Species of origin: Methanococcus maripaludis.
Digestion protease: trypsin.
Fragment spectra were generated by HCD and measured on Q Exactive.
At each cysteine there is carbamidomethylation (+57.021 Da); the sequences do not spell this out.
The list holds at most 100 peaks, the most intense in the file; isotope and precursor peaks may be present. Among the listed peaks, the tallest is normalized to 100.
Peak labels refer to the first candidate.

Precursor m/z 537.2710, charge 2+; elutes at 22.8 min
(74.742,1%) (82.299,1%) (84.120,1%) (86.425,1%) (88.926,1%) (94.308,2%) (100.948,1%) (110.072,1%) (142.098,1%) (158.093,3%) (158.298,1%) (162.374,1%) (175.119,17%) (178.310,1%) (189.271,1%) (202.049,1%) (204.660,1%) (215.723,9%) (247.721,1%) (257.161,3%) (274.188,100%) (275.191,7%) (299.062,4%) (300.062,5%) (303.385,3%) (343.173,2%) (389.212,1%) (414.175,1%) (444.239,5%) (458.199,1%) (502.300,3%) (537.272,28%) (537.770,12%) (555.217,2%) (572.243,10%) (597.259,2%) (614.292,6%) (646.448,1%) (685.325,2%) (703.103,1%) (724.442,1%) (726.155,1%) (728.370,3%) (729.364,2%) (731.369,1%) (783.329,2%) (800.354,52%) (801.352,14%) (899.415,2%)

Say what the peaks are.
y1-NH3 at 158.09, y1 at 175.12, y2-NH3 at 257.16, y2 at 274.19, y2 isotope at 275.19, b3 at 343.17, y3 at 389.21, y7++ at 444.24, y4 at 502.30, prec++ at 537.27, prec++ isotope at 537.77, b5-NH3 at 555.22, b5 at 572.24, b6 at 685.33, y6 at 731.37, b7-NH3 at 783.33, b7 at 800.35, b7 isotope at 801.35, b8 at 899.42

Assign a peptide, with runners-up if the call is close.
ADRNDIDVR, 99%

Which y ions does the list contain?
y1, y2, y3, y4, y6 and y7.

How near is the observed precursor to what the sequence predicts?
Theory gives m/z 537.2703; the error is then +1.2 ppm.